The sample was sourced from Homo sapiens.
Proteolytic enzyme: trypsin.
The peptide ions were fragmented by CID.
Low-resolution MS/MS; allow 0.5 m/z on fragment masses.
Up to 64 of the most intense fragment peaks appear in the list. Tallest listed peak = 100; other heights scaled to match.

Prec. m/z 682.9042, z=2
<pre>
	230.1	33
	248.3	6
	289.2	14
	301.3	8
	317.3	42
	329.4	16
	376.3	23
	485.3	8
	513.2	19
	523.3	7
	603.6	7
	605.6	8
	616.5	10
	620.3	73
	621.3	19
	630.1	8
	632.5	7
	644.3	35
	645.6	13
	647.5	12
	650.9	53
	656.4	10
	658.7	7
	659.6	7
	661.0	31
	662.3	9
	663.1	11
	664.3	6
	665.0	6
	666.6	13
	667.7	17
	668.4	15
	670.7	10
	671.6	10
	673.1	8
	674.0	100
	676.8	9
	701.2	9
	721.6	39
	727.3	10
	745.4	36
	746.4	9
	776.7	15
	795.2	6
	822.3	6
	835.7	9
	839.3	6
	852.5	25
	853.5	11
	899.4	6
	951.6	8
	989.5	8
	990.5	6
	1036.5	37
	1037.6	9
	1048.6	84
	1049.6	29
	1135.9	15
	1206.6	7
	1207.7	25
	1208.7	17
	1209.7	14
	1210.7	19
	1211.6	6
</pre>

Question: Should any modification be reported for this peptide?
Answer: Yes, as follows: a TMT 6/10/11-plex tag on the N-terminus and a TMT 6/10/11-plex tag on K8.

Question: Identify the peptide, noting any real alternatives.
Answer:
  [+229.1629]-SPVMTPFK[+229.1629] (confident)

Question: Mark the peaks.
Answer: precursor-H2O++ 674.0, y7 1048.6, y3 620.3, b1 317.3, y4 721.6, b5 745.4, b4 644.3, y7 isotope 1049.6, y5 852.5, y1 376.3, y3 isotope 621.3, b3 513.2, a1 289.2, y5 isotope 853.5, b5-H2O 727.3, b5 isotope 746.4, b7 989.5, a3 485.3, y6 951.6, y2 523.3, b7 isotope 990.5

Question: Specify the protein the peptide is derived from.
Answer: Isoform 3 of LIM and calponin homology domains-containing protein 1 (LIMCH1, Q9UPQ0-3), residues 1141 to 1148; the same sequence is also encoded elsewhere (other genes: 1).